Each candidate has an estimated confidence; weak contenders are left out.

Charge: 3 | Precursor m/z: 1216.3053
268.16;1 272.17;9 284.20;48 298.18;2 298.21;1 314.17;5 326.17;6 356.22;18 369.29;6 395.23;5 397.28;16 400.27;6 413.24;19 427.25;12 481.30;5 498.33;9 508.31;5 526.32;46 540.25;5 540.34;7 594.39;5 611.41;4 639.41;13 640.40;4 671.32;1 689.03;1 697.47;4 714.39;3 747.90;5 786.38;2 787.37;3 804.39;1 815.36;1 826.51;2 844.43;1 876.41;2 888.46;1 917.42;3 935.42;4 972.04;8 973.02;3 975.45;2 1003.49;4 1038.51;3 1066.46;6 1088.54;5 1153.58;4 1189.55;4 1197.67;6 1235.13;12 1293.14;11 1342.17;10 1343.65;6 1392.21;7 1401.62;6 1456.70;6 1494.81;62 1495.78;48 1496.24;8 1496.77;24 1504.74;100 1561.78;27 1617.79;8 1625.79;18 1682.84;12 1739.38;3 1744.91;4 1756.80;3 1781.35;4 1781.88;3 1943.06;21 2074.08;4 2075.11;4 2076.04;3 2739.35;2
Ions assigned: y27^2+ (1504.74); y14 (1494.81); b3 (284.20); b5 (526.32); y18 (1943.06); y29^2+ (1625.79); LIE internal (356.22); b4 (397.28); b6 (639.41); y22^2+ (1235.13); EVVV internal (427.25); y24^2+ (1342.17); y2 (272.17); a5 (498.33); y18^2+ (972.04); y27-NH3^2+ (1496.24); a4 (369.29); y3 (400.27); y11 (1197.67); PEV internal (326.17); y14^2+ (747.90); b5-H2O (508.31); VVD internal (314.17); y19 (2074.08); a6 (611.41); y21^2+ (1153.58); y6 (697.47); y7 (826.51); VVV internal (298.21)
Best match: AVLIELPEVVDYTMMPTHIPAEGGAWEVVVKPR (high)
Modified residues: none
Elemental formula: C167H264N40O47S2
Calculated mass: 3645.8939 Da
Backbone bonds with an ion: 15 of 32
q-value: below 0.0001
Protein: Paraneoplastic antigen-like protein 5 (Pnma5, Q5DTT8)
Protein's organism: Mus musculus
Order taken from the database: A1-L3, P7-V9, V10-D11, T13-M14, P16-I19, P20-E22, G23-W26, P32-R33

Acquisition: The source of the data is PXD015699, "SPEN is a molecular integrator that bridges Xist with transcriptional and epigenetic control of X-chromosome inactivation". Sample: Mus musculus. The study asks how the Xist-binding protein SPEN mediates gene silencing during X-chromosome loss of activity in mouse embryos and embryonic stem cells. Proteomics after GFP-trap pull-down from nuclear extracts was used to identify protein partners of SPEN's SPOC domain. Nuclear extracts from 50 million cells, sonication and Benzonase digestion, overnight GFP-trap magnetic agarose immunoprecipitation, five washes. Sample details: material: nuclear extract; extract: GFP-trap immunoprecipitate. Digestion enzyme: trypsin. Spectra from Q Exactive HF-X, fragmentation method HCD.